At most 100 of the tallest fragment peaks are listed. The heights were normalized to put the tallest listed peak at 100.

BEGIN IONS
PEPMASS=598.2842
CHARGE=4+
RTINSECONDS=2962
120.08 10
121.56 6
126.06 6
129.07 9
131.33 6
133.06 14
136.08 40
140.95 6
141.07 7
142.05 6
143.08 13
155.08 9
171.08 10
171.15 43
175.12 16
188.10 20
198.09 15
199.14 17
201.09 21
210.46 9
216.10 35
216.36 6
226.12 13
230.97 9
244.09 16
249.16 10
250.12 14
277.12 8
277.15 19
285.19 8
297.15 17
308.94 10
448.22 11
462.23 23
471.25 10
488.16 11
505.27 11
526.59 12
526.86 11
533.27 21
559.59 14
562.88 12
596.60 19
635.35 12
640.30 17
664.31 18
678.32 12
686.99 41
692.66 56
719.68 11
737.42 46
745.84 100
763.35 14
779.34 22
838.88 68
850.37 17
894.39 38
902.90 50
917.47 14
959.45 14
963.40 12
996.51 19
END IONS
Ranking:
1. NTVGTLQADFRAEHADMAESAR (confidence 99%)
Elemental formula: C98H156N32O36S
Monoisotopic mass: 2389.1081 Da
Bonds covered: 12 of 21
Residues the ladder does not order: N1-T2, G4-T5, A8-D9, F10-H14, E19-A21
Annotation: immonium F = 120.08, y1 = 175.12, a2 = 188.10, b2-H2O = 198.09, internal AE = 201.09, b2 = 216.10, b3-H2O = 297.15, y4 = 462.23, y5 = 533.27, y15 3+ = 559.59, y6 = 664.31, y19 3+ = 692.66, y13 2+ = 745.84, y7 = 779.34, y15 2+ = 838.88, y8 = 850.37, y16-NH3 2+ = 894.39, y16 2+ = 902.90, y17 2+ = 959.45

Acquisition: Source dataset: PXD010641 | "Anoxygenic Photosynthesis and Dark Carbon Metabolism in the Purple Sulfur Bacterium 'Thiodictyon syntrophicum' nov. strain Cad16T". This one is from Candidatus Thiodictyon syntrophicum str. Cad16. Experimental condition: strain: Cad16T; genome: GCA_002813775.1; material: cells from in situ dialysis bag culture; medium: autotrophic Pfennig's medium II; setting: Lake Cadagno chemocline, in situ. Proteins were proteolysed with trypsin. Recorded with HCD fragmentation (instrument: Q Exactive).